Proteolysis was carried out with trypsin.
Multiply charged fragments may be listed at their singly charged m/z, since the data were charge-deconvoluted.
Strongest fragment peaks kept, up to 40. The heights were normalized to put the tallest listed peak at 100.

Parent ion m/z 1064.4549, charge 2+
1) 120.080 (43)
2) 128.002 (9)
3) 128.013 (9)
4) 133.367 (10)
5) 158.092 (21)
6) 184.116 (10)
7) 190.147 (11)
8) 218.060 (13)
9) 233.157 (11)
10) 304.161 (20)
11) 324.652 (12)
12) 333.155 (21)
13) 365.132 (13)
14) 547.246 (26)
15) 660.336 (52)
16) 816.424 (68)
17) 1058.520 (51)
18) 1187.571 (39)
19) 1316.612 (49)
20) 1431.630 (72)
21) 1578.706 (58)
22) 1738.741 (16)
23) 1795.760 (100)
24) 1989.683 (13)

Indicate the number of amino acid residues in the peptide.
The peptide is 18 residues long.

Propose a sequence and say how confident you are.
NAFGC(cam)FDEENQGVINEER
Match confidence: 0.99
Also possible: none in contention

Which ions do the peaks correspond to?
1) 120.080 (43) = imm F
2) 128.002 (9) = ?
3) 128.013 (9) = ?
4) 133.367 (10) = ?
5) 158.092 (21) = a(2)
6) 184.116 (10) = ?
7) 190.147 (11) = ?
8) 218.060 (13) = int. GC(cam)
9) 233.157 (11) = ?
10) 304.161 (20) = y(2)
11) 324.652 (12) = ?
12) 333.155 (21) = b(3)
13) 365.132 (13) = ?
14) 547.246 (26) = y(4)
15) 660.336 (52) = y(5)
16) 816.424 (68) = y(7)
17) 1058.520 (51) = y(9)
18) 1187.571 (39) = y(10)
19) 1316.612 (49) = y(11)
20) 1431.630 (72) = y(12)
21) 1578.706 (58) = y(13)
22) 1738.741 (16) = y(14)
23) 1795.760 (100) = y(15)
24) 1989.683 (13) = ?

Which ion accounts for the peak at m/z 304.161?
m/z 304.161 is y(2): the last 2 residues (ER), charge 1+.

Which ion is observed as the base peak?
The peak at m/z 1795.760 belongs to y(15), i.e. the last 15 residues (GCFDEENQGVINEER), charge 1+.